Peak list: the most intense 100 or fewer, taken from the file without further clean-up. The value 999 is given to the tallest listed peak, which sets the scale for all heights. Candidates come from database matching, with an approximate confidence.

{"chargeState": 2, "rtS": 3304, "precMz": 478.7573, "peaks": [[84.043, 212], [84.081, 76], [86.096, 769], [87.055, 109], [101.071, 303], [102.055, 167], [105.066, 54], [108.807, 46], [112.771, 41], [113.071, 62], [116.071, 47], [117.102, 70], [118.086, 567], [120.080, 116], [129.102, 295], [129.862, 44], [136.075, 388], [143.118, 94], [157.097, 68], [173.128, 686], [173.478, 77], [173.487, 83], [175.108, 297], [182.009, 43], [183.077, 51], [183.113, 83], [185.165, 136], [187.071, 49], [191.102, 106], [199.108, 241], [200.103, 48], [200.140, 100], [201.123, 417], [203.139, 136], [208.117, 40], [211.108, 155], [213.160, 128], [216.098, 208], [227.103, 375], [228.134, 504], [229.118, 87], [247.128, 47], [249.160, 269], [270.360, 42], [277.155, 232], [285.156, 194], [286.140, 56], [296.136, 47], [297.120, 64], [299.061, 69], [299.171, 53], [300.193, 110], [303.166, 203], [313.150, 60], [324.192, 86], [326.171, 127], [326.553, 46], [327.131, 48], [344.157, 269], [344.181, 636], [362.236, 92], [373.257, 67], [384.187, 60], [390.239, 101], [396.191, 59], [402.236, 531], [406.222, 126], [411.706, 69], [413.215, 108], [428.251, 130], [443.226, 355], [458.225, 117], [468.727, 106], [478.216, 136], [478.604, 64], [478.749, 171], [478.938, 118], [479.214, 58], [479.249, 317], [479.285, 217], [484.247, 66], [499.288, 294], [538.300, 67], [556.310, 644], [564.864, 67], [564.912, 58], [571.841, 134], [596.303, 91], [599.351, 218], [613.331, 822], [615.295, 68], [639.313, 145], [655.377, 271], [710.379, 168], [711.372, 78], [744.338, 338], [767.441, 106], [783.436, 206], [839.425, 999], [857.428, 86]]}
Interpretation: SLVQANPEV (near certain)
Mods: none | Error: +2.7 ppm | Intensity explained: 40% | Bonds covered: 7 of 8 | Observed mass: 955.500 Da | Residues the ladder does not order: S1-L2
Annotation: 84.043 is imm. E-18; 86.096 is imm. L/I; 87.055 is imm. N; 101.071 is imm. Q; 102.055 is imm. E; 118.086 is y1; 173.128 is a2; 183.113 is b2-18; 201.123 is b2; 229.118 is y2-18; 247.128 is y2; 299.171 is int VQA; 300.193 is b3; 326.171 is y3-18; 344.181 is y3; 413.215 is int VQAN; 428.251 is b4; 458.225 is y4; 499.288 is b5; 596.303 is b6-17; 613.331 is b6; 639.313 is y6-18; 710.379 is b7; 839.425 is b8

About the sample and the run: The biological material was derived from Homo sapiens. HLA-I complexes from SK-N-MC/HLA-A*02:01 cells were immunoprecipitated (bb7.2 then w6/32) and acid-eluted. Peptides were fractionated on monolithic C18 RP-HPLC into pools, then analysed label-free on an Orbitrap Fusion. These peptides were analyzed without prior protease digestion. Measurements were performed with Orbitrap Fusion as the instrument.